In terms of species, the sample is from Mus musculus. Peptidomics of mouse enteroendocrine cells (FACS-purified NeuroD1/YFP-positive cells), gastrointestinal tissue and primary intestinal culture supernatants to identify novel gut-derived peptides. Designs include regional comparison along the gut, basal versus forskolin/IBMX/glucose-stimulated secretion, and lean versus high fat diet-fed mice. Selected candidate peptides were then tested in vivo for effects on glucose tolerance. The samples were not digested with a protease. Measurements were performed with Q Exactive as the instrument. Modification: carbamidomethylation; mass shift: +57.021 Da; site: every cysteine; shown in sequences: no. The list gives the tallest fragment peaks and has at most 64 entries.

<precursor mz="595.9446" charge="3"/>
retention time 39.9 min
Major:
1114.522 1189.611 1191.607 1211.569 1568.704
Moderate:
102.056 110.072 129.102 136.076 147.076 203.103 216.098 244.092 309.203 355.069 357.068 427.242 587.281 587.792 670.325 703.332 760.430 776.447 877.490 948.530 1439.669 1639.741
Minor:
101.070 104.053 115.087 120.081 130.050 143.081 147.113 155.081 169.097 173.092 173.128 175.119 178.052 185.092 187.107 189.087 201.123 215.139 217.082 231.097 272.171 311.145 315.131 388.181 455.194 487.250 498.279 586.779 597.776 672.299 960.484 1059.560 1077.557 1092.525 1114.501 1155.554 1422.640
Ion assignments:
immonium E	102.06
immonium M	104.05
y2	147.08
internal AGD	244.09
b3-17	311.15
internal GDSK	388.18
b4	427.24
internal PPME	455.19
b5	498.28
b12-17^2	597.78
b7	670.33
y7	672.30
b11	1114.52
b12	1211.57
b14-17	1422.64
b14	1439.67
b15	1568.70
b16	1639.74
Call: RGNVAGDSKNDPPMEAAG
P(correct): 0.90
Modified residues: none
Chemical formula: C71H116N24O28S
Intensity explained: 34%
Protein: Elongation factor 1-alpha 1 (Eef1a1, P10126)
Residues: 322-339
Precursor neutral mass: 1784.812 Da
Residues the ladder does not order: R1-V4, G6-D7, S8-D11, P13-M14, A17-G18